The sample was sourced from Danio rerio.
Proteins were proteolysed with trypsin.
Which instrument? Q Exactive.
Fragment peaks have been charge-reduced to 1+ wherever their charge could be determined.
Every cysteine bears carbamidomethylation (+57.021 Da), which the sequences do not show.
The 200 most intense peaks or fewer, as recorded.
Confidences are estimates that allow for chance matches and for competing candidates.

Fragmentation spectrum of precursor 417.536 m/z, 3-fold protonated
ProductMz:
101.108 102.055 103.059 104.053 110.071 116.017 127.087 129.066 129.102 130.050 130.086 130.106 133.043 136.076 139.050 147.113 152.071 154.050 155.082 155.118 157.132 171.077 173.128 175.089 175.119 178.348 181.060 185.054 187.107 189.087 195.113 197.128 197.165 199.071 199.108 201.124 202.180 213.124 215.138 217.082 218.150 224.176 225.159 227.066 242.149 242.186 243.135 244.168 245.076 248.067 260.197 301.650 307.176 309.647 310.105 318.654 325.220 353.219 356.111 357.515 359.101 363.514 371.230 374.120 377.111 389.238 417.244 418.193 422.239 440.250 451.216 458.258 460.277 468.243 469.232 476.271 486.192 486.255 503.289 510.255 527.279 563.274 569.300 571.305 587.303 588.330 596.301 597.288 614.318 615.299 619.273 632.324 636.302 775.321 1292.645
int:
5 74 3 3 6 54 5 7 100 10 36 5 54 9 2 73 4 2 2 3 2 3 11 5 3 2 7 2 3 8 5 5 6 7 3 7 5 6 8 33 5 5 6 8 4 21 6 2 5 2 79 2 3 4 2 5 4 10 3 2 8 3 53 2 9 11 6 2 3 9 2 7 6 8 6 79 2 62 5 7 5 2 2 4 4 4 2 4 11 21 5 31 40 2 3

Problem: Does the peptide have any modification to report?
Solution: Negative.

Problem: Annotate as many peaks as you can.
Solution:
129.102: y1-H2O
260.197: y2
476.271: y4
102.055: immonium E
147.113: y1
486.255: b4
133.043: immonium C(cam)
371.230: b3
636.302: y5
130.086: y1-NH3
217.082: internal SE
615.299: b5
242.186: b2
389.238: y3
353.219: b3-H2O
377.111: internal ECS
215.138: internal LE-CO
359.101: internal ECS-H2O
468.243: b4-H2O
189.087: internal SE-CO
227.066: internal ED-H2O
199.071: internal SE-H2O
458.258: y4-H2O
243.135: internal LE
469.232: b4-NH3
225.159: b2-NH3
318.654: y5++
619.273: y5-NH3
224.176: b2-H2O
245.076: internal ED
130.106: y1-H2O iso1
101.108: a1
597.288: b5-H2O
309.647: y5-H2O++
587.303: a5
356.111: internal EDE-H2O
103.059: immonium E iso1
775.321: b6
248.067: internal CS
374.120: internal EDE

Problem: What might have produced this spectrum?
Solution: KLEDECSELK (99%)

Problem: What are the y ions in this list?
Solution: y1, y2, y3, y4 and y5.

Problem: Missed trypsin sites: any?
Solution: Yes: after K1 (1 in all).

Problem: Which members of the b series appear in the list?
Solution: b2, b3, b4, b5 and b6.

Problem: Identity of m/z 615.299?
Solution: m/z 615.299, ion b5, the first 5 residues (KLEDE), charge 1+.